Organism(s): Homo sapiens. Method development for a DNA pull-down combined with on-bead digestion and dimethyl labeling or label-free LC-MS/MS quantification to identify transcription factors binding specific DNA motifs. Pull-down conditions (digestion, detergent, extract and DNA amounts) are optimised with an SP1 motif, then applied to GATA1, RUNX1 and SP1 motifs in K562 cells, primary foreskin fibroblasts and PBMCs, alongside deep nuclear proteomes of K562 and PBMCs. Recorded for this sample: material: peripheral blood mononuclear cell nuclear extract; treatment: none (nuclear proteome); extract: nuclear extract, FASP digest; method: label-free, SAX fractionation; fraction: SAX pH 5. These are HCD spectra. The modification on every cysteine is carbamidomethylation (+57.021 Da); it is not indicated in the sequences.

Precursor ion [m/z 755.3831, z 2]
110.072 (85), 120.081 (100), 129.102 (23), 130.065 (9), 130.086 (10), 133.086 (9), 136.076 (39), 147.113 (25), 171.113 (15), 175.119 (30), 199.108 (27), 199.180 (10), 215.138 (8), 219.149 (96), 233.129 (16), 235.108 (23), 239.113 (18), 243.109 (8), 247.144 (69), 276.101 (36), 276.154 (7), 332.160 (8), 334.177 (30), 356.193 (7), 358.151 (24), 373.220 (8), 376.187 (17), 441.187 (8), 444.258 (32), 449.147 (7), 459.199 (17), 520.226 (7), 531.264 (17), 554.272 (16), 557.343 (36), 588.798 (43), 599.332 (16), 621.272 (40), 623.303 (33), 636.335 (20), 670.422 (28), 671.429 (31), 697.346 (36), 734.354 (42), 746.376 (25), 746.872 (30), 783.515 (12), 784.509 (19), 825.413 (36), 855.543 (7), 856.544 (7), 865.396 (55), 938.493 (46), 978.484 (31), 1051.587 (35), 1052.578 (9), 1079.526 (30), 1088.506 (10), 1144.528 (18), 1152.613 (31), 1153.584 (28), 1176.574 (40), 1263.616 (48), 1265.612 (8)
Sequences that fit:
- VFSPTLMLTDEEK (confidence 99%)
Mods: none; Formula: C67H108N14O23S; Theoretical neutral mass: 1508.7432 Da; Intensity explained: 52%; From protein: Ubiquitin carboxyl-terminal hydrolase 8 (USP8, P40818); Position in protein: 450-462; Observed mass: 1508.752 Da; Order not fixed by the main ion series: V1-F2, D10-E11
Ion assignments:
110.072 85 none
120.081 100 Imm-F
129.102 23 y1-H2O
130.065 9 none
130.086 10 y1-NH3
133.086 9 none
136.076 39 none
147.113 25 y1
171.113 15 int. PT-CO
175.119 30 none
199.108 27 int. PT
199.180 10 none
215.138 8 int. TL
219.149 96 a2
233.129 16 none
235.108 23 int. FS
239.113 18 none
243.109 8 none
247.144 69 b2
276.101 36 none
276.154 7 y2
332.160 8 int. FSP
334.177 30 b3
356.193 7 none
358.151 24 none
373.220 8 none
376.187 17 none
441.187 8 none
444.258 32 none
449.147 7 none
459.199 17 none
520.226 7 y4
531.264 17 y9-H2O^2
554.272 16 none
557.343 36 none
588.798 43 y10^2
599.332 16 none
621.272 40 y5
623.303 33 y11-H2O^2
636.335 20 none
670.422 28 none
671.429 31 none
697.346 36 none
734.354 42 y6
746.376 25 prec-H2O^2
746.872 30 prec-NH3^2
783.515 12 none
784.509 19 none
825.413 36 none
855.543 7 none
856.544 7 none
865.396 55 y7
938.493 46 none
978.484 31 y8
1051.587 35 none
1052.578 9 none
1079.526 30 y9
1088.506 10 none
1144.528 18 none
1152.613 31 none
1153.584 28 none
1176.574 40 y10
1263.616 48 y11
1265.612 8 none